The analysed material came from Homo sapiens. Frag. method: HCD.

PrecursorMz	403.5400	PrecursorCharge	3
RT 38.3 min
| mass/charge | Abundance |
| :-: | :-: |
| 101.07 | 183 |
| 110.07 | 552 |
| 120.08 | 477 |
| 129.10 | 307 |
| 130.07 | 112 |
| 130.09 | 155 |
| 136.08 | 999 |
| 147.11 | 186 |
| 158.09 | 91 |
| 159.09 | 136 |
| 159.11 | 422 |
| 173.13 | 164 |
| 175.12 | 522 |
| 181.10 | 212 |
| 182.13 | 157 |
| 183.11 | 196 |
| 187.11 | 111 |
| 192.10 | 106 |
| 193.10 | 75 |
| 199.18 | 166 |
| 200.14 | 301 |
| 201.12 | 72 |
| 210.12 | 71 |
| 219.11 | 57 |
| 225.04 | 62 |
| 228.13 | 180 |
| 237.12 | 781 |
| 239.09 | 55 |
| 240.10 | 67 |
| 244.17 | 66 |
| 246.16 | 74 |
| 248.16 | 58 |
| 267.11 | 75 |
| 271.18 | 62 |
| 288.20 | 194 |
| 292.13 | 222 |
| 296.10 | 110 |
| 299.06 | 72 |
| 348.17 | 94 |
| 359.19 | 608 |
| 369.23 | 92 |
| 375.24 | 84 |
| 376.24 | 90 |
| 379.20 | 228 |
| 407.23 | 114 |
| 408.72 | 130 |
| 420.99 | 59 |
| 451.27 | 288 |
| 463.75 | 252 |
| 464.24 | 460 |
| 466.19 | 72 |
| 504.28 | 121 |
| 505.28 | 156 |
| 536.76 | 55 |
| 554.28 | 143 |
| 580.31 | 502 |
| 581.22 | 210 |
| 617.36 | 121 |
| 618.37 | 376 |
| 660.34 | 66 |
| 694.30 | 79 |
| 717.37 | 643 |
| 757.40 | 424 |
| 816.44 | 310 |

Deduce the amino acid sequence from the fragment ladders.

The neutral mass is 1207.598 Da for the 3+ precursor at m/z 403.5400.

Start at 19.018 (water plus a proton) and follow the y series from the C-terminus:
y1 175.12: +156.10 = R
y2 288.20: +113.08 = L/I
y3 451.27: +163.07 = Y
y4 580.31: +129.04 = E
y5 717.37: +137.06 = H
y6 816.44: +99.07 = V
From: last y ion; to: whole peptide (MH+); difference: 392.17 = an unread stretch

Together the steps give [392.17 Da]VHEYLR, with each open stretch written as its mass. Read L as L or I.

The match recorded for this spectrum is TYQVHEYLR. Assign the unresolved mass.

392.17 = TYQ (calculated 392.170)
Calculated mass 1207.599 Da; observed 1207.598 Da.

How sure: 99%
Ion assignments: Q immonium at 101.07, H immonium at 110.07, Y immonium at 136.08, y1-NH3+ at 158.09, y1+ at 175.12, QV-CO internal at 200.14, QV internal at 228.13, a2+ at 237.12, HE internal at 267.11, y2-NH3+ at 271.18, y2+ at 288.20, YQ internal at 292.13, y5++ at 359.19, y6++ at 408.72, y3+ at 451.27, y7-H2O++ at 463.75, y7-NH3++ at 464.24, y8++ at 554.28, y4+ at 580.31, y5+ at 717.37, y6+ at 816.44